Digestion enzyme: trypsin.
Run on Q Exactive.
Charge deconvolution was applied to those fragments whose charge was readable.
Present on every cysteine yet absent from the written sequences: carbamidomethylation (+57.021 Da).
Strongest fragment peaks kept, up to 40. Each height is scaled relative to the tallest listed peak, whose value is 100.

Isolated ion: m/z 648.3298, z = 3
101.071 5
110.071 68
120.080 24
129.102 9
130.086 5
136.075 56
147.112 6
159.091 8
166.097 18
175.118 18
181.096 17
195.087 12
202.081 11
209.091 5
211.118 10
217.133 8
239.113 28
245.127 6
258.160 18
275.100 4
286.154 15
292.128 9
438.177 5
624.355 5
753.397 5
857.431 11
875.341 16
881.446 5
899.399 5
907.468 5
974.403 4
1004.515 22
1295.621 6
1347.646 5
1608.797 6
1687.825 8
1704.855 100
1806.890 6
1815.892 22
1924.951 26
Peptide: HTPFLNGYRPQFYFR (0.90)
Mods: none
Calculated mass: 1941.9638 Da
Precursor mass error: +1.9 ppm
Share of listed intensity explained: 56%
Cleavages seen: 4 of 14
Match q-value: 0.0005
Order taken from the database: H1-T2, P3-L5, N6-R9, P10-F14
Explained peaks: 101.07 Imm-Q | 110.07 Imm-H | 120.08 Imm-F | 136.08 Imm-Y | 175.12 y1 | 211.12 a2 | 217.13 PF-CO internal | 239.11 b2 | 245.13 PF internal | 857.43 y6 | 1347.65 y10 | 1687.83 y13-NH3 | 1704.86 y13